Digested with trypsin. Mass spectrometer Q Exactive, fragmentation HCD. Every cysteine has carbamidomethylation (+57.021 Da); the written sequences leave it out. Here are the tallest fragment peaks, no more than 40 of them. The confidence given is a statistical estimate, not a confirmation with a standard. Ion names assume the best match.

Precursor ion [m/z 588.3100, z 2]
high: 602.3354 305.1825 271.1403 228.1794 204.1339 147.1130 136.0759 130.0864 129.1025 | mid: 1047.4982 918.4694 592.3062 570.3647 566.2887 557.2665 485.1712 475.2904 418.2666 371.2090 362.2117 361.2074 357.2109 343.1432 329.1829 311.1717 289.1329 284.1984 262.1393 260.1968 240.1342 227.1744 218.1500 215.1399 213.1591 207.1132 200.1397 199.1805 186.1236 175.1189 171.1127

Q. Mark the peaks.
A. 129.1025 is y1-18, 147.1130 is y1, 602.3354 is y5, 130.0864 is y1-17, 240.1342 is b2-18, 260.1968 is y2, 343.1432 is internal PMN, 918.4694 is y8, 357.2109 is y3-17

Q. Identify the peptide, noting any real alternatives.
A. KETNTPMNIK
Reliability: very strong, 99%

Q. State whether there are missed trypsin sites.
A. n = 1; after K1.

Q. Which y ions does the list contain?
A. y1, y2, y5 and y8.